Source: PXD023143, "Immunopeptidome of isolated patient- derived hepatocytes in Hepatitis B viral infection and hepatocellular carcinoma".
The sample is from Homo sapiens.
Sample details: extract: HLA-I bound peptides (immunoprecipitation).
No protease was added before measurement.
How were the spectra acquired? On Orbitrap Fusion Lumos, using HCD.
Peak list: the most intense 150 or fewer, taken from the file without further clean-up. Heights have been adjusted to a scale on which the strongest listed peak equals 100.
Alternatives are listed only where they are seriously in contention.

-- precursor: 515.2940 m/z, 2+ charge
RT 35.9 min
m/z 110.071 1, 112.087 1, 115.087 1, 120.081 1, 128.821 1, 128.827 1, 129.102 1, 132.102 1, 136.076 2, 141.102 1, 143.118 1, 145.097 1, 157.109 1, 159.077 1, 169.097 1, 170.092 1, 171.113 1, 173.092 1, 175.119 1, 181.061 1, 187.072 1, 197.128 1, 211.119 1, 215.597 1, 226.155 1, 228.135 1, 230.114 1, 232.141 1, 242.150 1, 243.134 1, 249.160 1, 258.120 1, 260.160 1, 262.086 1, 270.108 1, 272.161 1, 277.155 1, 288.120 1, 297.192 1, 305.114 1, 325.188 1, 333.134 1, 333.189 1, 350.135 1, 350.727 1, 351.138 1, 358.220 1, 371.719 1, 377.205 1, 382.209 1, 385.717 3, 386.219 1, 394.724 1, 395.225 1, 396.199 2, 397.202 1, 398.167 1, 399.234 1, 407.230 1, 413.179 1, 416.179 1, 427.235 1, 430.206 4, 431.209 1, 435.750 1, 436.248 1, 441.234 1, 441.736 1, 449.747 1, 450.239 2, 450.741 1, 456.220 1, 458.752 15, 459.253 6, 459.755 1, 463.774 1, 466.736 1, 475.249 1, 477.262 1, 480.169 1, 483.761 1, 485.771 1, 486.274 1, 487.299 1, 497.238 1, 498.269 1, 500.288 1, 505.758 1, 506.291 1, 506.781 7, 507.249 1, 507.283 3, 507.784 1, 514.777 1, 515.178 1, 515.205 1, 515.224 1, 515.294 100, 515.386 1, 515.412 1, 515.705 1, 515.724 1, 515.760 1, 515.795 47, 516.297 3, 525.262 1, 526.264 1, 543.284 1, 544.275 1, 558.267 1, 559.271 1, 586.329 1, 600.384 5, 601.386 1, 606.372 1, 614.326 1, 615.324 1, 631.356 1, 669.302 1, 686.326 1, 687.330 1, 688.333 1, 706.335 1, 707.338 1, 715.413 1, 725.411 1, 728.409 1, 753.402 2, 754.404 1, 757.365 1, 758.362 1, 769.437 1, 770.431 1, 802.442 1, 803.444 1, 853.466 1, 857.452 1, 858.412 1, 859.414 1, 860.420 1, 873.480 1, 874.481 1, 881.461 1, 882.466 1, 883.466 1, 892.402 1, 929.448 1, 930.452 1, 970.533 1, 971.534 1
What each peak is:
- imm(R-NH3), 112.09
- y1, 132.10
- b2-NH3, 211.12
- y2-H2O, 242.15
- y2-NH3, 243.13
- y2, 260.16
- b7-NH3++, 377.21
- b7++, 385.72
- b7++ isotope, 386.22
- y3-NH3, 399.23
- b4-NH3, 413.18
- b4, 430.21
- b4 isotope, 431.21
- b8-NH3++, 441.23
- b8-NH3++ isotope, 441.74
- b8++, 449.75
- y4, 487.30
- prec-H2O++, 506.29
- prec-NH3++, 506.78
- prec-NH3++ isotope, 507.28
- prec-NH3++ 2nd isotope, 507.78
- prec++, 515.29
- b5-NH3, 526.26
- b5, 543.28
- a6, 586.33
- y5, 600.38
- y5 isotope, 601.39
- b6, 614.33
- b6 isotope, 615.32
- y6, 715.41
- b7-NH3, 753.40
- b7-NH3 isotope, 754.40
- b7, 770.43
- y7, 802.44
- y7 isotope, 803.44
- y8, 873.48
- y8 isotope, 874.48
- b8-NH3, 881.46
- b8-NH3 isotope, 882.47
- b8-NH3 2nd isotope, 883.47
ID: RASDLARQI
Confidence in the match: very strong, 99%
Runners-up: none close
Chemical formula: C42H76N16O14
Calculated monoisotopic mass: 1028.5727 Da
Intensity explained: 55%
Bond coverage: 8 of 8
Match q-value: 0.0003
Protein's organism: Homo sapiens
Looks chimeric with: VATAQGRYY (2+), giving b2 171.11, b3 272.16, y4 558.27, y5 686.33, y6 757.37, y7 858.41, y8 929.45